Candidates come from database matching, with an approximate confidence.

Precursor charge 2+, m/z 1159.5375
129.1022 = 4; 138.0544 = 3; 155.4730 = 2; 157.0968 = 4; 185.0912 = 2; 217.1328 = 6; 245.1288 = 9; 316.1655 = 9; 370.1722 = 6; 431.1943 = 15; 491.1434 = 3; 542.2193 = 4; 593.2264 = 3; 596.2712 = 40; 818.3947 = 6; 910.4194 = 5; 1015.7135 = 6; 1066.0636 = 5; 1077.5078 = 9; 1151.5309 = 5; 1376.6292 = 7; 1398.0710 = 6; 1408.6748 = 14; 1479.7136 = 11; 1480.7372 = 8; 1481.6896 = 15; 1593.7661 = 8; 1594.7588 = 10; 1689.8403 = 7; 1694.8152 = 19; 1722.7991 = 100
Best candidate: SPGGAGSDTLVRYFANEPFADF [0.90]
Theoretical neutral mass: 2317.0651 Da
Bond coverage: 9 of 21
Organism: Homo sapiens
Fragment annotation: 596.2712 is y5 | 1376.6292 is y11 | 1689.8403 is y14 | 185.0912 is b2 | 370.1722 is b5 | 1408.6748 is b14 | 1479.7136 is b15 | 1593.7661 is b16 | 1722.7991 is b17 | 910.4194 is b18^2 | 157.0968 is a2 | 1694.8152 is a17 | 217.1328 is int PF-CO | 245.1288 is int PF | 316.1655 is int PFA | 431.1943 is int PFAD | 1594.7588 is b16 M+1

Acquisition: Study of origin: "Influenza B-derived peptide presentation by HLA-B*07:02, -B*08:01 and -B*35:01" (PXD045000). Derived from Homo sapiens. Recorded for this sample: strain: C1R.B*07:02; material: B-lymphoblastoid cells; genotype: transfected with HLA-B*07:02; treatment: uninfected; extract: HLA class I peptides immunopurified with W6/32 antibody; fraction: pool 6. Enzyme field: none; sample not digested. Spectra were acquired on Q Exactive.